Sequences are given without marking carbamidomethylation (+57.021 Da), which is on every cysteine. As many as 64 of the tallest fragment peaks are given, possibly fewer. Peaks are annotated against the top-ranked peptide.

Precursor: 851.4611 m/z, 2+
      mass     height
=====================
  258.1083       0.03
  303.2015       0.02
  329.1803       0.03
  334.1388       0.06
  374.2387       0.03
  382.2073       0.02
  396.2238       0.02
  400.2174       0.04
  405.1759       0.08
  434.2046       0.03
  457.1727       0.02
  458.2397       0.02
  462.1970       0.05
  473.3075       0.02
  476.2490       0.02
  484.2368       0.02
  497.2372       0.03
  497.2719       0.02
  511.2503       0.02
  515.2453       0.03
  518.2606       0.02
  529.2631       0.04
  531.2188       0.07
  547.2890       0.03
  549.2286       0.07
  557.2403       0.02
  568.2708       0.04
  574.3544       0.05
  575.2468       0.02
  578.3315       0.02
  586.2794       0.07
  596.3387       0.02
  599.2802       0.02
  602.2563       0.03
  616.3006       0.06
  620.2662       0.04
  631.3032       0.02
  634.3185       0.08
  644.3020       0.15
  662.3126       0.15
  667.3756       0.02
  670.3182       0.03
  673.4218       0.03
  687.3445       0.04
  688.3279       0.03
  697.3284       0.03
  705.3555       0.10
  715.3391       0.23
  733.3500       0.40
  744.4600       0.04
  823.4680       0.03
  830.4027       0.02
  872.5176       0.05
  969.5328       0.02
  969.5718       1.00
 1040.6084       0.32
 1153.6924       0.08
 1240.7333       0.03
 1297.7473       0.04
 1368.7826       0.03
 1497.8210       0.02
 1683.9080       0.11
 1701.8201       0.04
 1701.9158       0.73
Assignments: {"303.20": "y3+ +GVK", "374.24": "y4+ +A", "473.31": "y5+ +V", "574.35": "y6+ +T", "673.42": "y7+ +V", "744.46": "y8+ +A", "872.52": "y10+ +GA", "969.57": "y11+ +P", "1040.61": "y12+ +A", "1153.69": "y13+ +L", "1240.73": "y14+ +S", "1297.75": "y15+ +G", "1368.78": "y16+ +A", "1497.82": "y17+ +E", "334.14": "b3+ +FGE", "405.18": "b4+ +A", "462.20": "b5+ +G", "549.23": "b6+ +S", "662.31": "b7+ +L", "733.35": "b8+ +A", "830.40": "b9+ +P", "531.22": "b6-H2O+", "644.30": "b7-H2O+", "715.34": "b8-H2O+", "434.20": "a5+", "634.32": "a7+", "705.36": "a8+", "1701.92": "prec+", "258.11": "int. GEA", "329.18": "int. AGSL", "396.22": "int. PGAAV", "497.27": "int. PGAAVT"}
First choice: FGEAGSLAPGAAVTVAGVK (near certain, 99%)
Modifications: none
Elemental formula: C76H124N20O24
Calculated monoisotopic mass: 1700.9097 Da
Error: -1.2 ppm
Share of listed intensity explained: 80%
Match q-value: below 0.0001
Protein match: Organic solvent resistance transport system Ttg2C protein (CCNA_03808, A0A0H3CE51)
Protein positions: 46-64
Taxon: Caulobacter vibrioides

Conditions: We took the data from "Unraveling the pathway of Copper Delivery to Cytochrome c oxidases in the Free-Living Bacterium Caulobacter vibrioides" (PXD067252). Biological source: Caulobacter vibrioides NA1000. Experimental condition: strain: NA1000; material: whole cells. Proteolytic enzyme: trypsin. Note that the instrument was timsTOF Pro.